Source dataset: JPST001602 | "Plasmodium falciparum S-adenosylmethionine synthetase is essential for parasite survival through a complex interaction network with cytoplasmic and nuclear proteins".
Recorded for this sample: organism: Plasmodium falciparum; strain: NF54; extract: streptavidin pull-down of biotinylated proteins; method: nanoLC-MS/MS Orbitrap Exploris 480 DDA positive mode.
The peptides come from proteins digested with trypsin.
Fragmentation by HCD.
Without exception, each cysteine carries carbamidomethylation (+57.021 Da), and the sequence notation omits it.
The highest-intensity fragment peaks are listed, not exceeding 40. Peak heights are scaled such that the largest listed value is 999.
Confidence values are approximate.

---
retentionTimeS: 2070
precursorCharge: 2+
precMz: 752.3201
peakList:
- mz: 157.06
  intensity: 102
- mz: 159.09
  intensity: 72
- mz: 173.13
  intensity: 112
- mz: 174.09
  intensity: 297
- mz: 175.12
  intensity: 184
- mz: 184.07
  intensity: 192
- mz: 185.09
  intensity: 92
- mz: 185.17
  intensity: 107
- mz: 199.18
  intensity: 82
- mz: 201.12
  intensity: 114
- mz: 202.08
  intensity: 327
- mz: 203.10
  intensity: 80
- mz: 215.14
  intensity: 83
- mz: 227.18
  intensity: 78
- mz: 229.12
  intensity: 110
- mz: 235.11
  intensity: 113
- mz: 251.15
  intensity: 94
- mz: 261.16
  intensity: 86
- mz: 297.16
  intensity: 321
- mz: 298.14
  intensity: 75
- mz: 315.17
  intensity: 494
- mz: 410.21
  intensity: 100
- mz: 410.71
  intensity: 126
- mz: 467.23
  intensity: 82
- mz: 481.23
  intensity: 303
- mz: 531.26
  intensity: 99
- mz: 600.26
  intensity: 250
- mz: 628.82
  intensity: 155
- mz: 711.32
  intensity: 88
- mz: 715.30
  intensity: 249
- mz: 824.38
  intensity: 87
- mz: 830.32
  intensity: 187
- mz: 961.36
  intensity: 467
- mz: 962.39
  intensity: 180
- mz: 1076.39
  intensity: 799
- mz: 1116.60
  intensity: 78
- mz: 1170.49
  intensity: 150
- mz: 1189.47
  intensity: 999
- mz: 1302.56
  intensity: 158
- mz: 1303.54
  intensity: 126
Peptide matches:
#1 NSILDMDDMYMR (confidence 0.99)
Elemental formula: C61H98N16O22S3
Calculated mass: 1502.6204 Da
Mass error: +3.5 ppm
Bonds covered: 8 of 11
Precursor neutral mass: 1502.626 Da
Residues the ladder does not order: N1-S2, M9-M11
Fragment ions: y1 +R (175.12); y4 +MYM (600.26); y5 +D (715.30); y6 +D (830.32); y7 +M (961.36); y8 +D (1076.39); y9 +L (1189.47); y10 +I (1302.56); b2 +NS (202.08); b3 +I (315.17); b2-18 (184.07); b3-18 (297.16); b3-17 (298.14); a2 (174.09); int SI-28 (173.13); int IL-28 (199.18); int SI (201.12); int IL (227.18); int LD (229.12)